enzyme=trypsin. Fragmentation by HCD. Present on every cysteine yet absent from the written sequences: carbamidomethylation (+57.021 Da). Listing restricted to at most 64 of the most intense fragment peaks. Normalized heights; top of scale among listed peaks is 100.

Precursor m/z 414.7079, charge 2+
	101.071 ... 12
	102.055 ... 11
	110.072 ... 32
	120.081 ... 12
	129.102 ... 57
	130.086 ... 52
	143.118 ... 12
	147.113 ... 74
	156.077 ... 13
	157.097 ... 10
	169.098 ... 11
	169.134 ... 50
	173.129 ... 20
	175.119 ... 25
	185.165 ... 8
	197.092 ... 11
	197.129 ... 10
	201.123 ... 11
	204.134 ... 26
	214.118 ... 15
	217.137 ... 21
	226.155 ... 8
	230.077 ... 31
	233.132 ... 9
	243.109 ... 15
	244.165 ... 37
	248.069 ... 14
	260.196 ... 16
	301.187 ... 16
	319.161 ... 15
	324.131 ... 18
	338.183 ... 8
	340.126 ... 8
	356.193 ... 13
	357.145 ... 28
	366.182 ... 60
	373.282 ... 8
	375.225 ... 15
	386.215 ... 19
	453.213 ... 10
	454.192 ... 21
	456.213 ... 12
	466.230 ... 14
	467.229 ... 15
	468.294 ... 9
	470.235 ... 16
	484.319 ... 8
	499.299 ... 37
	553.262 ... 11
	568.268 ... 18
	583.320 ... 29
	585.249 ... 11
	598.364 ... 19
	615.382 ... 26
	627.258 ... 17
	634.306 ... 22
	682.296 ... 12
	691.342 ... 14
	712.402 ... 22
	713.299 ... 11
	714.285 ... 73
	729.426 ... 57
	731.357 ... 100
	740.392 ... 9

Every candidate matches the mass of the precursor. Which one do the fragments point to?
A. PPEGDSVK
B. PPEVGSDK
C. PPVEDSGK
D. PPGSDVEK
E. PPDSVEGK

Candidate D, PPGSDVEK. b and y ions matched to peaks: 5 for A, 5 for B, 6 for C, 8 for D and 6 for E.

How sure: 95%
Peak annotations: 147.113 -> y1; 375.225 -> y3; 634.306 -> y6; 731.357 -> y7; 366.182 -> y7^2; 454.192 -> b5; 553.262 -> b6; 682.296 -> b7; 129.102 -> y1-H2O; 130.086 -> y1-NH3; 585.249 -> internal-PGSDVE; 102.055 -> imm E